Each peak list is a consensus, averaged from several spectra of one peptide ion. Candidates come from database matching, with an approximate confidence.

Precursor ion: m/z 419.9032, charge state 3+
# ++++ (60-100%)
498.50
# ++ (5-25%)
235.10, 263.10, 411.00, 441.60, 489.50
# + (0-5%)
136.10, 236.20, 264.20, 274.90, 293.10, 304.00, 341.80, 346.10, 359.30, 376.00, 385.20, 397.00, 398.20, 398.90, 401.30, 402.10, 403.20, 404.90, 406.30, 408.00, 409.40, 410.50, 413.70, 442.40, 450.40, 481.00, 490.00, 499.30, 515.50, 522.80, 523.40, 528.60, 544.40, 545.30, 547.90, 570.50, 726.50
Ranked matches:
1) YVLSIHSVPSR, 0.99
Mods: none
Formula: C57H92N16O16
Theoretical neutral mass: 1256.6877 Da
Bonds covered: 3 of 10
Protein: NADPH-dependent diflavin oxidoreductase 1 (tah18, O94613)
Annotated peaks: 235.10 -> a2 | 263.10 -> b2 | 359.30 -> y3 | 498.50 -> y9++ | 547.90 -> y10++

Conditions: The analysed material came from Schizosaccharomyces pombe. Acquired with CID fragmentation. Fragment masses are of low resolution, good to about 0.5 m/z.